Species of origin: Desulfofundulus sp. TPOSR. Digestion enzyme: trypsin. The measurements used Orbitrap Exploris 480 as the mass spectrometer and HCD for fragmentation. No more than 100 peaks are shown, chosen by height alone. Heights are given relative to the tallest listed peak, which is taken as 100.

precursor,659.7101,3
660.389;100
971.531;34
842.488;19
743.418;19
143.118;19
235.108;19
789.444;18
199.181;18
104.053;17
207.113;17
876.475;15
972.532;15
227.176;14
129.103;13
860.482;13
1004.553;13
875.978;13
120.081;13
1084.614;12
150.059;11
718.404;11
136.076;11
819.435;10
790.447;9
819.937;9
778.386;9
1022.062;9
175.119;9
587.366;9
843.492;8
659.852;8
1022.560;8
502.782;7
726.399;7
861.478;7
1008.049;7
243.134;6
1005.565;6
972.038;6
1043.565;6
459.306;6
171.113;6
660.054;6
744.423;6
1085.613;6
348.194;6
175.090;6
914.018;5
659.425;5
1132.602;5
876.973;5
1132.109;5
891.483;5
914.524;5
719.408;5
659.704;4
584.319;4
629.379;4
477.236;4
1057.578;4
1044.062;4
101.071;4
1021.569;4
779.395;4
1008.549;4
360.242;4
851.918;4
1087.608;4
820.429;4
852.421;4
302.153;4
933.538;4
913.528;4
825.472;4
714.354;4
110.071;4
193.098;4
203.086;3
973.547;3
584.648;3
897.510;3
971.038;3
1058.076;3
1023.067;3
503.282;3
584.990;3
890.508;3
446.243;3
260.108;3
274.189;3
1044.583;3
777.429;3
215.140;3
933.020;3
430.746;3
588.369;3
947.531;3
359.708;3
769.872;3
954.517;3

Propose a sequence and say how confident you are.
#1 LLIGEHNINIAAMQVGRK - confident, 99%

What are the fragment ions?
y7 = 789.444, a2 = 199.181, immonium M = 104.053, y16^2 iso1 = 876.475, b2 = 227.176, y1-18 = 129.103, y8 = 860.482, b9 = 1004.553, y16^2 = 875.978, y6 = 718.404, y15^2 = 819.435, y7 iso1 = 790.447, y15^2 iso1 = 819.937, y5 = 587.366, b9^2 = 502.782, y13^2 = 726.399, y8 iso1 = 861.478, y4 = 459.306, y16^2 iso2 = 876.973, y6 iso1 = 719.408, y16^3 = 584.319, immonium Q = 101.071, y3 = 360.242, y10 = 1087.608, immonium H = 110.071, y16^3 iso1 = 584.648, b9^2 iso1 = 503.282, b8 = 890.508, b7 = 777.429, y8^2 = 430.746, y5 iso1 = 588.369, y6^2 = 359.708